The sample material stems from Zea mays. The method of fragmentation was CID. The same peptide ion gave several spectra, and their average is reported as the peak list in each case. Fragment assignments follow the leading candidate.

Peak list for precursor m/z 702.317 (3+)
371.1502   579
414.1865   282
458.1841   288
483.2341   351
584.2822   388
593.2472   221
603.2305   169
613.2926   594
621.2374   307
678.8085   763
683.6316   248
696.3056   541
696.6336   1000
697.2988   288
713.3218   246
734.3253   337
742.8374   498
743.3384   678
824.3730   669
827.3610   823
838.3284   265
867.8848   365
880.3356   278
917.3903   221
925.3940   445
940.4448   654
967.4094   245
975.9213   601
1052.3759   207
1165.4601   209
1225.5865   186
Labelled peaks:
mz,ion
483.2341,y4
584.2822,y5 +T
713.3218,y6 +E
827.3610,y7 +N
414.1865,y7^2
940.4448,y8 +I
1225.5865,y11 +N[Deamidated]GI
613.2926,y11^2
678.8085,y12^2 +M
742.8374,y13^2 +Q
824.3730,y14^2 +Y
867.8848,y15^2 +S
925.3940,y16^2 +D
975.9213,y17^2 +T
371.1502,b4
458.1841,b5 +S
621.2374,b6 +Y
880.3356,b8 +QM
1052.3759,b10 +N[Deamidated]G
1165.4601,b11 +I
734.3253,y13-NH3^2
967.4094,y17-NH3^2
603.2305,b6-H2O
593.2472,a6
696.3056,parent-H2O^3
696.6336,parent-NH3^3
743.3384,y13^2 M+1
Interpretation: GPTDSYQMN[Deamidated]GIINETHNGR (99%)
Chemical formula: C86H133N27O33S
Calculated monoisotopic mass: 2103.9280 Da
Bond coverage: 13 of 18
Stretches of unproven order: G1-P2, N9-G10, H16-R19